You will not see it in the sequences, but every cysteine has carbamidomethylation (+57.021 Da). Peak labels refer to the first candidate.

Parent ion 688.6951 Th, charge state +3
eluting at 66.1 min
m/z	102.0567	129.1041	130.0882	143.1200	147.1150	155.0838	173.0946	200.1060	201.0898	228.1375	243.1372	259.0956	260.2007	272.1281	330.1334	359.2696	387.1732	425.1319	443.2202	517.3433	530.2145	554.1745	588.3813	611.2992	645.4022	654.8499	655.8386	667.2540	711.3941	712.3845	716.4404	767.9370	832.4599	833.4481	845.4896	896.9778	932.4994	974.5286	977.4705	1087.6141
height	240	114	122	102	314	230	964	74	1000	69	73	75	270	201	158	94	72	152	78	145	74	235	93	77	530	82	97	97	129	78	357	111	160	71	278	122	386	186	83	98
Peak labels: nothing assigned
Shortlist: unidentified
Neutral mass: 2063.063 Da

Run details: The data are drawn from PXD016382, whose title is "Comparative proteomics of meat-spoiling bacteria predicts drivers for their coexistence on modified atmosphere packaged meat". Sample details: material: bacterial cells; medium: meat simulation medium; time: exponential growth phase. For digestion, trypsin was used. Tandem mass spectra were obtained on Q Exactive HF-X by means of HCD fragmentation.